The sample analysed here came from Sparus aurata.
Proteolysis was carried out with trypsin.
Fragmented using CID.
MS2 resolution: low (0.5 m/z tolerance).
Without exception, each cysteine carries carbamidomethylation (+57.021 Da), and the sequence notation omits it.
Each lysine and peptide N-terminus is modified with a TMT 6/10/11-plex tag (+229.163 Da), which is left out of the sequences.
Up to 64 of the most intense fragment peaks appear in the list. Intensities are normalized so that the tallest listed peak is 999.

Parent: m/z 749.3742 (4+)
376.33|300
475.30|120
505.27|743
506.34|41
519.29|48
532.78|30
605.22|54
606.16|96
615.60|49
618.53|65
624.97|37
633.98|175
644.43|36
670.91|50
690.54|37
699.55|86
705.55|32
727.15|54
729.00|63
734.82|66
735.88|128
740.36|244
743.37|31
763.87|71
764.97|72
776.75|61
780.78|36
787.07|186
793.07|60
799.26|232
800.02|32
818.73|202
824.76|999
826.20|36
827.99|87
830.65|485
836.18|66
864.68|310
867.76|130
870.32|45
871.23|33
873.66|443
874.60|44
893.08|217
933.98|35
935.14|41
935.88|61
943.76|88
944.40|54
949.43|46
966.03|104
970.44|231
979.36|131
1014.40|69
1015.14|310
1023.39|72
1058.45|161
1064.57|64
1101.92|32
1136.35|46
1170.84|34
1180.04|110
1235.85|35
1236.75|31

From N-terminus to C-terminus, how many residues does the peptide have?
The peptide has 23 residues.

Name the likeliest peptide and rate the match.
{"LCYVALDFEQEMGTAASSSSLEK": 0.99}

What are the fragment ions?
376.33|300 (y1)
475.30|120 (a2 or b6 2+)
505.27|743 (y2)
506.34|41 (y2 M+1)
519.29|48 (?)
532.78|30 (?)
605.22|54 (?)
606.16|96 (?)
615.60|49 (?)
618.53|65 (y3)
624.97|37 (?)
633.98|175 (y11 2+)
644.43|36 (?)
670.91|50 (?)
690.54|37 (?)
699.55|86 (y12 2+)
705.55|32 (y4)
727.15|54 (?)
729.00|63 (?)
734.82|66 (?)
735.88|128 (?)
740.36|244 (?)
743.37|31 (?)
763.87|71 (y13 2+)
764.97|72 (?)
776.75|61 (?)
780.78|36 (?)
787.07|186 (?)
793.07|60 (?)
799.26|232 (b11 2+)
800.02|32 (?)
818.73|202 (?)
824.76|999 (?)
826.20|36 (?)
827.99|87 (y14 2+)
830.65|485 (?)
836.18|66 (?)
864.68|310 (b12 2+)
867.76|130 (?)
870.32|45 (?)
871.23|33 (?)
873.66|443 (?)
874.60|44 (?)
893.08|217 (?)
933.98|35 (?)
935.14|41 (?)
935.88|61 (?)
943.76|88 (b14 2+)
944.40|54 (?)
949.43|46 (?)
966.03|104 (y16 2+)
970.44|231 (b15-H2O 2+)
979.36|131 (b15 2+)
1014.40|69 (?)
1015.14|310 (b16 2+)
1023.39|72 (y17 2+)
1058.45|161 (b17 2+)
1064.57|64 (b7)
1101.92|32 (?)
1136.35|46 (?)
1170.84|34 (?)
1180.04|110 (b20-H2O 2+)
1235.85|35 (?)
1236.75|31 (?)

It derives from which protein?
Actin gamma 1 (actb2, A0A671WC55), residues 246 to 268; number of other genes with the same peptide: 2.

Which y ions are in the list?
y1, y2, y3, y4, y11, y12, y13, y14, y16 and y17.

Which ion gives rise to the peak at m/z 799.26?
Peak m/z 799.26 -> b11 2+: the first 11 residues (LCYVALDFEQE), charge 2+.

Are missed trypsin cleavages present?
Missed sites: 0.